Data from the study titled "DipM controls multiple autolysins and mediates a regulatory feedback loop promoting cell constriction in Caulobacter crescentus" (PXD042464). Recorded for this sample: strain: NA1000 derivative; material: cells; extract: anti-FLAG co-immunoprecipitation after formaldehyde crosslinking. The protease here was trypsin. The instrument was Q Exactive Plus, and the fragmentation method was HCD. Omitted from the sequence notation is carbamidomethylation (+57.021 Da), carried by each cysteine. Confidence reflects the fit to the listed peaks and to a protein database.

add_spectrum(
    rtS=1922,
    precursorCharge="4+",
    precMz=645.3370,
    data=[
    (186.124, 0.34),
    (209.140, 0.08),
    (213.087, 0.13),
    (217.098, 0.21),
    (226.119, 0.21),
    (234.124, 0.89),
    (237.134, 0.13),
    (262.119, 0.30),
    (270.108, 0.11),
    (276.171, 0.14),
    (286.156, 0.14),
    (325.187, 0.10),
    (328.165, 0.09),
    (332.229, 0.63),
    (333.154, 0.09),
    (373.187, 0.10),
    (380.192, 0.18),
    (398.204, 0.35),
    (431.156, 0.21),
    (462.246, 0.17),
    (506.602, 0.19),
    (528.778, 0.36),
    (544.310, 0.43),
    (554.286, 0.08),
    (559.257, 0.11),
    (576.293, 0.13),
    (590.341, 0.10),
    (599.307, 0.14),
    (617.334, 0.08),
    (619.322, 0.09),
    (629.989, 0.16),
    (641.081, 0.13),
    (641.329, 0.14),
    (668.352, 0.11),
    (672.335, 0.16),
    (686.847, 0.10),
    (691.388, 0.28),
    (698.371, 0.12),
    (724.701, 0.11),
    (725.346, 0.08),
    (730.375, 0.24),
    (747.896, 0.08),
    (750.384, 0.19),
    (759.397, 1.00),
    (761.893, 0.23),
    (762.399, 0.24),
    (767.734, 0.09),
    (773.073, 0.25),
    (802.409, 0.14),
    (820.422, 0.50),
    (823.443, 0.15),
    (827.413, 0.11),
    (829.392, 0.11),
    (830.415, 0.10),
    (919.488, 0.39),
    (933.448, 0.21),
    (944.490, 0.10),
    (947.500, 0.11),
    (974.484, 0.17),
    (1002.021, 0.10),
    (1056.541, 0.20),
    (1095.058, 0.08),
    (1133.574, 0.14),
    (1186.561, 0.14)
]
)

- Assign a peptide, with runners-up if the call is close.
  NFKWDEIKPQVHHVEFPDGKK (prob. 0.99)

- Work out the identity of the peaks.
  759.40 → y13 2+
234.12 → a2
332.23 → y3
820.42 → y7
544.31 → y5
919.49 → y8
528.78 → y9 2+
398.20 → int(PDGK)
186.12 → int(GK)
262.12 → b2
773.07 → y19 3+
730.38 → y18 3+
762.40 → b12 2+ M+1
761.89 → b12 2+
933.45 → b7
431.16 → int(WDE)
226.12 → int(PQ)
1056.54 → y9
750.38 → y13-H2O 2+
506.60 → y13 3+
462.25 → int(PQVH)
629.99 → b15 3+
823.44 → y14 2+
641.33 → prec-NH3 4+ M+1
599.31 → int(PQVHH)
802.41 → y7-H2O
276.17 → int(FK)
641.08 → prec-NH3 4+
237.13 → int(VH)
576.29 → b4
213.09 → int(PD)
698.37 → int(PQVHHV)
270.11 → int(PDG)
668.35 → y17 3+
830.42 → b13 2+
325.19 → int(PQV)
1002.02 → y17 2+
944.49 → b15 2+
373.19 → b3-NH3
209.14 → int(VH-CO)
1095.06 → y18 2+

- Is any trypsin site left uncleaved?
  Yes: after K3 and K20 (2 in all).